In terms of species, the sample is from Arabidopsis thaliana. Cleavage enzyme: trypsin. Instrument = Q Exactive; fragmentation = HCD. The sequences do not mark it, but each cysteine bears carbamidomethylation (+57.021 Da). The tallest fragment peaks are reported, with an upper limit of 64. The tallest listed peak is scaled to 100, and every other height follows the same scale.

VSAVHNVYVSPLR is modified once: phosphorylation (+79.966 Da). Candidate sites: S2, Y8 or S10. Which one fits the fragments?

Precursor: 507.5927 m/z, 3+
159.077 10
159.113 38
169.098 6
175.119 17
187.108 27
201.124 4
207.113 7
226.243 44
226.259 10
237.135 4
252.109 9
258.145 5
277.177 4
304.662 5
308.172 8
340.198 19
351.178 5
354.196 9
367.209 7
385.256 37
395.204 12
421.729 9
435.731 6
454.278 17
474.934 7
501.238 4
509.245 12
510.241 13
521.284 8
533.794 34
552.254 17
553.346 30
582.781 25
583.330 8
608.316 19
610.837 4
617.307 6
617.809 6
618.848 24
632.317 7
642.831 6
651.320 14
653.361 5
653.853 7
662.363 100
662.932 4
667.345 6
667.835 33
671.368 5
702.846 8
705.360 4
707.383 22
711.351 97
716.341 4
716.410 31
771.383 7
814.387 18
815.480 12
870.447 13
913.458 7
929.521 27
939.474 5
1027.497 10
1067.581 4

Ion evidence (y4 at 552.254, y5 at 651.320 and b8 at 870.447) fits S10, not Y8. The fragment evidence, b2 at 187.108, y9++ at 582.781 and y11++ at 667.835, agrees with S10 but not with S2. It is on S10, making the peptide VSAVHNVYVS[Phospho]PLR.

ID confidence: almost certain
Peak identities:
m/z 159.077: internal-SA
m/z 159.113: a2
m/z 169.098: b2-H2O
m/z 175.119: y1
m/z 187.108: b2
m/z 237.135: internal-VH
m/z 252.109: internal-HN
m/z 258.145: b3
m/z 277.177: y5-H3PO4++
m/z 304.662: b6++
m/z 308.172: internal-AVH
m/z 351.178: internal-VHN
m/z 354.196: b7++
m/z 385.256: y3
m/z 395.204: internal-SAVH
m/z 435.731: b8++
m/z 454.278: y4-H3PO4
m/z 474.934: prec-H3PO4+++
m/z 533.794: y9-H3PO4++
m/z 552.254: y4
m/z 553.346: y5-H3PO4
m/z 582.781: y9++
m/z 583.330: y10-H3PO4++
m/z 608.316: b6
m/z 618.848: y11-H3PO4++
m/z 632.317: y10++
m/z 651.320: y5
m/z 662.363: y12-H3PO4++
m/z 667.835: y11++
m/z 707.383: b7
m/z 711.351: y12++
m/z 716.410: y6-H3PO4
m/z 814.387: y6
m/z 815.480: y7-H3PO4
m/z 870.447: b8
m/z 913.458: y7
m/z 929.521: y8-H3PO4
m/z 1027.497: y8